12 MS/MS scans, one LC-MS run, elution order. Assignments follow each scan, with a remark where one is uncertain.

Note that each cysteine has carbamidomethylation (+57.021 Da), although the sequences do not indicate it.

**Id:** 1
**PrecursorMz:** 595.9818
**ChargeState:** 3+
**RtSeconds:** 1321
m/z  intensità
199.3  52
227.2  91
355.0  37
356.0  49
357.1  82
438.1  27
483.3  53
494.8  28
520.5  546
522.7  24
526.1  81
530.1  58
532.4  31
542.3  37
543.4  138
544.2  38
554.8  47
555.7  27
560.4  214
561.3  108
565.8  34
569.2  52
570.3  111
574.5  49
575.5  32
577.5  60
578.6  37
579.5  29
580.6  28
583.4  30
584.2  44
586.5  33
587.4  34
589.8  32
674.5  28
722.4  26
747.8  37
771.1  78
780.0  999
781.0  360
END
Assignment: LIPKPAEEGQQGVM(ox)SGK selected as M+1 (prob. 0.35)
Marked peaks: 199.3 (a2), 227.2 (b2), 438.1 (y4), 520.5 (y15³⁺), 583.4 (y11²⁺), 674.5 (b13²⁺), 722.4 (y7), 780.0 (y15²⁺)

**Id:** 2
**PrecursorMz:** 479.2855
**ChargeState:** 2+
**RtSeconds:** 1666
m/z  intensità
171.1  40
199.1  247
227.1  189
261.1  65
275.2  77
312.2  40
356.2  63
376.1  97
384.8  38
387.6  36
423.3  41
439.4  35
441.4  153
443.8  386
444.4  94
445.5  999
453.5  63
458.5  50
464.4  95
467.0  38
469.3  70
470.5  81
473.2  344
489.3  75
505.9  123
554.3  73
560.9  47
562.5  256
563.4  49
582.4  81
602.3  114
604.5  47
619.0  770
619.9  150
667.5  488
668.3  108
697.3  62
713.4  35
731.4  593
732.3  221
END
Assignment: LIELIN(deam)NK (prob. 0.95)
Marked peaks: 199.1 (a2), 227.1 (b2), 261.1 (y2), 356.2 (b3), 376.1 (y3), 469.3 (b4), 470.5 (prec-H2O²⁺), 489.3 (y4), 554.3 (a5), 582.4 (b5), 602.3 (y5), 697.3 (b6), 713.4 (y6-H2O), 731.4 (y6), 732.3 (y6+i)

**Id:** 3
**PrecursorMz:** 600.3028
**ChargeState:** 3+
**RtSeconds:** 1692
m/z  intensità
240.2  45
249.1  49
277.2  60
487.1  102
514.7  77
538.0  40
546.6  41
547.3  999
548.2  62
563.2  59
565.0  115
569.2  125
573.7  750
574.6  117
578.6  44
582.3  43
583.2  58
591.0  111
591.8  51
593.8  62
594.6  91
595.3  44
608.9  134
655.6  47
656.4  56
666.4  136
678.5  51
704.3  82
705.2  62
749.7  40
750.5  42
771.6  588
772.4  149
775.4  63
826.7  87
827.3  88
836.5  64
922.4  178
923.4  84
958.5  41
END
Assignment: KEPLN(deam)MQAAHDFIGAR (prob. 0.60); alternatively KEPLNMQ(deam)AAHDFIGAR (prob. 0.05)
The site of the modification is ambiguous.
Marked peaks (best match): 240.2 (b2-H2O), 563.2 (y5), 583.2 (b5), 594.6 (prec-H2O³⁺), 608.9 (y11²⁺), 666.4 (y12²⁺), 678.5 (y6), 771.6 (y14²⁺)

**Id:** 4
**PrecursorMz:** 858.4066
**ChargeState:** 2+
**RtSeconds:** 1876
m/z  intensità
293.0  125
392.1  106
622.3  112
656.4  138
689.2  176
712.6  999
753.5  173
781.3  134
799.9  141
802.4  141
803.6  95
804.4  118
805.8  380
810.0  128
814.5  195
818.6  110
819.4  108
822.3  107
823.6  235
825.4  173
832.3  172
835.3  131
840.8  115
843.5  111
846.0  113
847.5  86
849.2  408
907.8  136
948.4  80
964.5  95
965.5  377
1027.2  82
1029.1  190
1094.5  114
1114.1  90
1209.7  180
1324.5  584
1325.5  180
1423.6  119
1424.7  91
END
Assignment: YEVN(deam)DEYIQTLAEK (prob. 0.99)
Marked peaks: 293.0 (b2), 392.1 (b3), 622.3 (b5), 689.2 (y6), 712.6 (y12²⁺), 802.4 (y7), 803.6 (y7+i), 849.2 (prec-H2O²⁺), 948.4 (y8-NH3), 965.5 (y8), 1027.2 (b8), 1094.5 (y9), 1209.7 (y10), 1324.5 (y11), 1325.5 (y11+i), 1423.6 (y12), 1424.7 (y12+i)

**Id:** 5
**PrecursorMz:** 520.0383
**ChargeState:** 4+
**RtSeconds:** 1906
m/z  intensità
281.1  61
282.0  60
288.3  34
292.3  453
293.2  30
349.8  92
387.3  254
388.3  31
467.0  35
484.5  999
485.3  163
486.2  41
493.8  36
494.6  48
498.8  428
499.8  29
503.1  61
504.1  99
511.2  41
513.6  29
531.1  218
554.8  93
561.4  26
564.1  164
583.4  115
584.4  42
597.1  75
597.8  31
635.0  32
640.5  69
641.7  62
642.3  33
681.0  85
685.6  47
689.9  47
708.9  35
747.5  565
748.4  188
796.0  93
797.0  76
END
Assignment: ITHSADLGHFLSVDPVVIR selected as M+1 (prob. 0.99)
Marked peaks: 288.3 (y2), 292.3 (y5²⁺), 349.8 (y6²⁺), 387.3 (y3), 388.3 (y3+i), 484.5 (y13³⁺), 498.8 (b14³⁺), 531.1 (b15³⁺ or b10-H2O²⁺), 564.1 (b16³⁺ or y10-H2O²⁺), 583.4 (y5), 584.4 (y5+i), 640.5 (b12²⁺), 681.0 (b13-H2O²⁺), 689.9 (b13²⁺), 747.5 (b14²⁺), 796.0 (b15²⁺)

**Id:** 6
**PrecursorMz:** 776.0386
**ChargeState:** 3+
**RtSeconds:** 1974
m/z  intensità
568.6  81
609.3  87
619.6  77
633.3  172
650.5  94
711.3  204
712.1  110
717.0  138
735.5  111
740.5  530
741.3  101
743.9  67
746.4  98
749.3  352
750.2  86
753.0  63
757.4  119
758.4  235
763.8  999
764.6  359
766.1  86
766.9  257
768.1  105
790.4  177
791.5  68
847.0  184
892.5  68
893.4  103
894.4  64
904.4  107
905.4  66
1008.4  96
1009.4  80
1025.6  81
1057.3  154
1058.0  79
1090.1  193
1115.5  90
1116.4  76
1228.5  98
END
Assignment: VISGGQTM(ox)NPSTQDFLDEIEK selected as M+1 (prob. 0.99)
Marked peaks: 619.6 (y10²⁺), 633.3 (y5), 650.5 (b13-H2O²⁺), 711.3 (y12²⁺), 717.0 (b14²⁺), 746.4 (y6), 790.4 (b8), 791.5 (b8+i), 847.0 (b16²⁺), 892.5 (y15²⁺), 893.4 (y7), 894.4 (y7+i), 904.4 (b9), 905.4 (b9+i), 1008.4 (y8), 1025.6 (b19²⁺), 1057.3 (y19²⁺), 1090.1 (b20²⁺)

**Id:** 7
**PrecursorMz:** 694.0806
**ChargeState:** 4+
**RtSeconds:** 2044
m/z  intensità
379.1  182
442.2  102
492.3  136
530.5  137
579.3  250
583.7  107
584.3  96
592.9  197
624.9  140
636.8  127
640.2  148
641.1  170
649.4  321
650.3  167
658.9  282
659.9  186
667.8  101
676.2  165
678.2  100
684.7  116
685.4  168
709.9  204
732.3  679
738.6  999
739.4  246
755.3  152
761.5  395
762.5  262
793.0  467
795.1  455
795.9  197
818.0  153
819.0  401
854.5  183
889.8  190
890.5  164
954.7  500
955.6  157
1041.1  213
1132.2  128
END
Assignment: KEYFTELDSAIGDGDHGMNLSIGFR selected as M+1 (prob. 0.90)
Marked peaks: 379.1 (y3), 492.3 (y4), 530.5 (y15³⁺), 579.3 (y5), 592.9 (b10²⁺), 649.4 (b11²⁺), 678.2 (b12²⁺), 709.9 (y13²⁺), 732.3 (b20³⁺), 738.6 (y14²⁺), 761.5 (b21³⁺), 795.1 (y15²⁺), 818.0 (b23³⁺), 889.8 (b16²⁺), 1041.1 (b19²⁺), 1132.2 (b21-H2O²⁺)

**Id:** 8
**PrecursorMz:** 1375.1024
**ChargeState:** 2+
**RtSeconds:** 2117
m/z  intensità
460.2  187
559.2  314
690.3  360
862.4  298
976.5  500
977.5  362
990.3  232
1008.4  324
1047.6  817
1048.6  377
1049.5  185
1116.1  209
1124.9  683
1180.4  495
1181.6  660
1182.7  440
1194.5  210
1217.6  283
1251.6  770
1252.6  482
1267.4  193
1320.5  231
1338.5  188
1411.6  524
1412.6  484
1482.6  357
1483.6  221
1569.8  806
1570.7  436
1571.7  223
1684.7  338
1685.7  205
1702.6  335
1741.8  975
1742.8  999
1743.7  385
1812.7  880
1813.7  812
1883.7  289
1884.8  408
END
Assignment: LSDAN(deam)GCFAAGDSACGFANTAMVLAEK (prob. 0.65)
Marked peaks: 460.2 (y4), 559.2 (b6), 690.3 (y6), 862.4 (y8), 976.5 (y9), 977.5 (y9+i), 990.3 (b10-H2O), 1008.4 (b10), 1047.6 (y10), 1048.6 (y10+i), 1124.9 (y22²⁺), 1180.4 (b12), 1194.5 (y11), 1217.6 (y24²⁺), 1251.6 (y12), 1252.6 (y12+i), 1267.4 (b13), 1320.5 (b14-H2O), 1338.5 (b14), 1411.6 (y13), 1412.6 (y13+i), 1482.6 (y14), 1483.6 (y14+i), 1569.8 (y15), 1570.7 (y15+i), 1684.7 (y16), 1685.7 (y16+i), 1702.6 (b17), 1741.8 (y17), 1742.8 (y17+i), 1812.7 (y18), 1813.7 (y18+i), 1883.7 (y19), 1884.8 (y19+i)

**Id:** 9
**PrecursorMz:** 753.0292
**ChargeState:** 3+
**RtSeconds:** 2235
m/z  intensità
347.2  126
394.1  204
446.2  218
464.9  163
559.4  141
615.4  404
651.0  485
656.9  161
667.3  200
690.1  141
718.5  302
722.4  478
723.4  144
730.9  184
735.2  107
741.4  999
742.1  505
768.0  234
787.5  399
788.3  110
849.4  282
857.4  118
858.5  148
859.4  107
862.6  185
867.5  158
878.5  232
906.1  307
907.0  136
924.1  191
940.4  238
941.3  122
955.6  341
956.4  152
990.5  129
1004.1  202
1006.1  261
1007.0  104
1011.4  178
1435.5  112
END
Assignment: VPELSMMAMSDDAGVYIVTAR selected as M+1 (prob. 0.99)
Marked peaks: 347.2 (y3), 446.2 (y4), 559.4 (y5), 690.1 (b13²⁺), 718.5 (b14²⁺), 722.4 (y6), 723.4 (y6+i), 735.2 (y14²⁺), 768.0 (b15²⁺), 849.4 (b16²⁺), 878.5 (y8), 906.1 (b17²⁺), 955.6 (b18²⁺), 990.5 (b9), 1006.1 (b19²⁺), 1435.5 (b14)

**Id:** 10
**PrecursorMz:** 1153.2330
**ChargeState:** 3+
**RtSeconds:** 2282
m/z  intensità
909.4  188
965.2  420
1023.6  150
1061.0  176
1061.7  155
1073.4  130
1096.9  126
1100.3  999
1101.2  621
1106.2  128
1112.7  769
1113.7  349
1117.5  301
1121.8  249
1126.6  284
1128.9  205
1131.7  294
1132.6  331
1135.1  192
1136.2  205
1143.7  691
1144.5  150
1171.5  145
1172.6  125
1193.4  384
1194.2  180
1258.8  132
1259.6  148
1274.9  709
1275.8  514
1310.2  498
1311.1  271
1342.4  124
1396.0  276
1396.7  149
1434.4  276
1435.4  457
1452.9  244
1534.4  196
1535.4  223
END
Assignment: EFIYDGLAYVSPGHYPELDQNCIIIDSISK selected as M+1 (prob. 0.60)
Marked peaks: 909.4 (b8), 1061.0 (y28³⁺), 1100.3 (y19²⁺), 1143.7 (y20²⁺), 1171.5 (b10), 1172.6 (b10+i), 1193.4 (y21²⁺), 1274.9 (y22²⁺), 1310.2 (y23²⁺), 1452.9 (y26²⁺), 1534.4 (y27²⁺)

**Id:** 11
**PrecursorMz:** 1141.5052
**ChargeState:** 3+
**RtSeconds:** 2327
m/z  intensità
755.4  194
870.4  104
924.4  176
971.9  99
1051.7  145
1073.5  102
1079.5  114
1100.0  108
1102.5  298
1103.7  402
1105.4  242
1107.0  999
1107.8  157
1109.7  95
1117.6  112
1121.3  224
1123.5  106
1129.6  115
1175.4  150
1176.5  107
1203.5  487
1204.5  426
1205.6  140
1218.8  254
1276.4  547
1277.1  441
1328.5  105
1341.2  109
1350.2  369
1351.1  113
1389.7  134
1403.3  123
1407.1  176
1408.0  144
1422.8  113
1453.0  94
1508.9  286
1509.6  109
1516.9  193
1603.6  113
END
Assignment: M(ox)GAEGFDFN(deam)SSAEIMDEIASVTPSYAGVSHER selected as M+1 (prob. 0.70); alternatively M(ox)GAEGFDFNSSAEIMDEIASVTPSYAGVSHER selected as M+2 (prob. 0.15)
The 1 Da shift has two readings: isotope or deamidation.
Marked peaks (best match): 755.4 (y7), 1051.7 (b20-H2O²⁺), 1073.5 (b10 or y30³⁺), 1102.5 (y10), 1175.4 (y22²⁺), 1203.5 (y11), 1204.5 (y11+i), 1218.8 (y23²⁺), 1276.4 (y24²⁺), 1389.7 (y13), 1407.1 (y26²⁺)

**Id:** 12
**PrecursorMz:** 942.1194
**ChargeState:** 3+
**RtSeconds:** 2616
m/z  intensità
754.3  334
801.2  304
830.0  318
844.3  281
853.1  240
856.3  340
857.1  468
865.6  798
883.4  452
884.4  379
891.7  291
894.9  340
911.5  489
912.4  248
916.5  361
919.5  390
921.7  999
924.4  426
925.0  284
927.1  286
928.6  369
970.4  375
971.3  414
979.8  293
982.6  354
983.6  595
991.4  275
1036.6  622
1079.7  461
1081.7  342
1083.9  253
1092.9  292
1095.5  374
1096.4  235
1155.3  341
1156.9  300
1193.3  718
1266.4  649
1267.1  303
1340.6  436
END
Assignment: N(deam)GETITVQAEGPDEDTAIVELEAFFK (prob. 0.35)
Marked peaks: 754.3 (y6), 830.0 (b16²⁺), 844.3 (b8), 865.6 (b17²⁺), 883.4 (y7), 921.7 (b18²⁺), 971.3 (b19²⁺), 982.6 (y8), 991.4 (y18²⁺), 1083.9 (b21-H2O²⁺ or b21-NH3²⁺), 1092.9 (b21²⁺), 1095.5 (y9), 1096.4 (y9+i), 1155.3 (y21²⁺), 1156.9 (b22²⁺), 1266.4 (b24²⁺)

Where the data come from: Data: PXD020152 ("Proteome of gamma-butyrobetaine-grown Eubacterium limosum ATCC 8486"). Sample: Eubacterium limosum. Proteome of Eubacterium limosum grown on gamma-butyrobetaine to identify enzymes for its demethylation. Four biological replicate cultures were analyzed; comparison to lactate-grown cells comes from earlier datasets. Cells lysed (RIPA, urea/thiourea), TCA precipitated, reduced, alkylated, trypsin digested; online 2D LC (high-pH C18 in 8 fractions, then low-pH C18) on Orbitrap Fusion, data-dependent MS/MS. Sample conditions: strain: ATCC 8486; genome: CP019962.1; material: cells; treatment: gamma-butyrobetaine as growth substrate; dose: 50 mM; medium: defined anaerobic low salt medium. Enzymatic digestion was performed using trypsin. For these measurements the instrument was Orbitrap Fusion. Expect fragment mass errors of up to 0.5 m/z.